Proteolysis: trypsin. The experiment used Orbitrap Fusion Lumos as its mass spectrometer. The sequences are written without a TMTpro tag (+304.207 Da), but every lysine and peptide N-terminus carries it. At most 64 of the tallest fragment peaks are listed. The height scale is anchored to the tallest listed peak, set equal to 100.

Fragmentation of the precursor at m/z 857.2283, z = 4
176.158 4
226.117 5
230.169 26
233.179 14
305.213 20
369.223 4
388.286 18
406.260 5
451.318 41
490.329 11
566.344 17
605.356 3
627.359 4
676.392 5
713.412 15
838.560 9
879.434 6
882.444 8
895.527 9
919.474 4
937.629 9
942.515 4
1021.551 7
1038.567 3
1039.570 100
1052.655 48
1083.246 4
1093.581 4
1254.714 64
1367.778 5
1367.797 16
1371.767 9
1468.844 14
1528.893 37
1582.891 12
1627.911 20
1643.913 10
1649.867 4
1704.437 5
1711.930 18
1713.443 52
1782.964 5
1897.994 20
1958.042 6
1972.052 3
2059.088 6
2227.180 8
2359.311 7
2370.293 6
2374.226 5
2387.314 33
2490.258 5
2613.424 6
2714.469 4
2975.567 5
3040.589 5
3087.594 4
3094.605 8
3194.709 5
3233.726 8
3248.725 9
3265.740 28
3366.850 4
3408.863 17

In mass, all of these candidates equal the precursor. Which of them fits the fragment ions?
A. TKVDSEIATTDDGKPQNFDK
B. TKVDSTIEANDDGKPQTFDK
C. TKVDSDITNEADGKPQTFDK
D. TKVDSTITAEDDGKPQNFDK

C fits best. Per candidate, the matched b and y ions number 9 for A, 17 for B, 23 for C and 11 for D.

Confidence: 99%
Labelled peaks: 226.117 = int(PQ), 305.213 = tag ion, 406.260 = b1+, 451.318 = y1+, 490.329 = int(GK), 566.344 = y2+, 605.356 = int(DGK), 676.392 = int(ADGK), 713.412 = y3+, 838.560 = b2+, 937.629 = b3+, 942.515 = y5+, 1021.551 = y6-H2O+, 1039.570 = y6+, 1052.655 = b4+, 1254.714 = b6+, 1367.797 = b7+, 1468.844 = b8+, 1528.893 = y8+, 1582.891 = b9+, 1643.913 = y9+, 1711.930 = b10+, 1713.443 = parent++, 1782.964 = b11+, 1897.994 = b12+, 1958.042 = y12+, 2059.088 = y13+, 2359.311 = a14+, 2370.293 = b14-NH3+, 2374.226 = y16+, 2387.314 = b14+, 2975.567 = b19+